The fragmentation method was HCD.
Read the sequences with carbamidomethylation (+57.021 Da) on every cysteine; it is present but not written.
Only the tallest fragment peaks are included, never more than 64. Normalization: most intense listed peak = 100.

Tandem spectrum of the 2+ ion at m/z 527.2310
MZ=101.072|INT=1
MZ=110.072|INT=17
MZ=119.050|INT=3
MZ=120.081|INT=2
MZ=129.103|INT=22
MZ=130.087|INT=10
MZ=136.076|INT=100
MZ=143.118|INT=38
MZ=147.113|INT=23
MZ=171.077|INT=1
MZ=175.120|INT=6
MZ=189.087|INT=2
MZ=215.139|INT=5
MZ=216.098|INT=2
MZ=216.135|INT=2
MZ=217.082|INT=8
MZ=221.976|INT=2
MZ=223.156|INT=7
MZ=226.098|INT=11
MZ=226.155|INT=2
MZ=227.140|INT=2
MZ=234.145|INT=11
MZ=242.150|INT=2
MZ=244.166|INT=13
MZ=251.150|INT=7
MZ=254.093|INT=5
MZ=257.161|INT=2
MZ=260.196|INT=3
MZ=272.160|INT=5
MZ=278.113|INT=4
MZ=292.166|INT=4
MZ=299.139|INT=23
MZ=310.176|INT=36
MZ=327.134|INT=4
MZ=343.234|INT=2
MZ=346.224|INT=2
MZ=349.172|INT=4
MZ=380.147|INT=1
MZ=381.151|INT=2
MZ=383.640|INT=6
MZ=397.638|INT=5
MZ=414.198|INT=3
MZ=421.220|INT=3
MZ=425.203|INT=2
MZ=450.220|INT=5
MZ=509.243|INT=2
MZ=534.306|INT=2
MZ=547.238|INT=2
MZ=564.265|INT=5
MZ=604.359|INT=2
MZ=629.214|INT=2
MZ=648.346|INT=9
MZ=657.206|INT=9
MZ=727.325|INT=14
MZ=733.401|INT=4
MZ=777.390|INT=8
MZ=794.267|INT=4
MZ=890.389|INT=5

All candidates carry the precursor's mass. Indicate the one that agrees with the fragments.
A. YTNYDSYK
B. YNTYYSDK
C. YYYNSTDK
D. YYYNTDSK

YYYNTDSK (D).

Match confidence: 99%
Ion assignments: 147.113 -> y1 | 234.145 -> y2 | 349.172 -> y3 | 450.220 -> y4 | 564.265 -> y5 | 727.325 -> y6 | 890.389 -> y7 | 327.134 -> b2 | 129.103 -> y1-H2O | 130.087 -> y1-NH3 | 216.135 -> y2-H2O | 547.238 -> y5-NH3 | 299.139 -> a2 | 189.087 -> TD-CO internal | 216.098 -> NT internal | 217.082 -> TD internal | 278.113 -> YN internal | 136.076 -> imm. Y